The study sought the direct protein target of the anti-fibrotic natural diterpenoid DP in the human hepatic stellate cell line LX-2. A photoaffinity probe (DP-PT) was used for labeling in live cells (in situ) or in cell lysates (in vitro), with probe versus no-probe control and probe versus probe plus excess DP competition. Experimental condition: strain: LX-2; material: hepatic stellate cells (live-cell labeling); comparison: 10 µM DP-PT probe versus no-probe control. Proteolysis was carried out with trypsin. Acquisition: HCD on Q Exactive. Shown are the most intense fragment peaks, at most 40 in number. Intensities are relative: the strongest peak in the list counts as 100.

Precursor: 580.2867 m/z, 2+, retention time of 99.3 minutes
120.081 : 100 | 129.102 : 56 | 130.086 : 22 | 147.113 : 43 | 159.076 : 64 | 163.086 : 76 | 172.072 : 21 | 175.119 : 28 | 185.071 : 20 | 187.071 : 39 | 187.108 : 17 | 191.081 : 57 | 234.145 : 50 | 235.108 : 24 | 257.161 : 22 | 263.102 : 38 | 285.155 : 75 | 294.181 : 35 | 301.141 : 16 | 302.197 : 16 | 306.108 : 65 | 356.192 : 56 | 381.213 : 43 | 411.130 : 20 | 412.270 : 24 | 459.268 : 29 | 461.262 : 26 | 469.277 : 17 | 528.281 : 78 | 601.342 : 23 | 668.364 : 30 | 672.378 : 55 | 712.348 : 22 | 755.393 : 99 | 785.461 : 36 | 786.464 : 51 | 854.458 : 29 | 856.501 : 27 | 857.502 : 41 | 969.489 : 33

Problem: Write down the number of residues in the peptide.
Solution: Residue count: 10.

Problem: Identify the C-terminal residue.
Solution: K = lysine.

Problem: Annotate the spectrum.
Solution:
* 147.113 = y1
* 294.181 = y2
* 668.364 = y6
* 755.393 = y7
* 854.458 = y8
* 969.489 = y9
* 191.081 = b1
* 306.108 = b2
* 129.102 = y1-H2O
* 130.086 = y1-NH3
* 163.086 = a1
* 120.081 = F immonium

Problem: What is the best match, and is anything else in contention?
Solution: [Carbamyl]-FDVSSTSVFK - very likely, 90%

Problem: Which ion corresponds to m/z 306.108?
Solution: The annotation at m/z 306.108 is b2, which stands for the first 2 residues (FD), charge 1+.

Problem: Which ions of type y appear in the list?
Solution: y1, y2, y6, y7, y8 and y9.

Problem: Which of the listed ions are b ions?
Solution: b1 and b2.

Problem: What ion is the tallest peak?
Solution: m/z 120.081 = F immonium; the immonium ion of phenylalanine.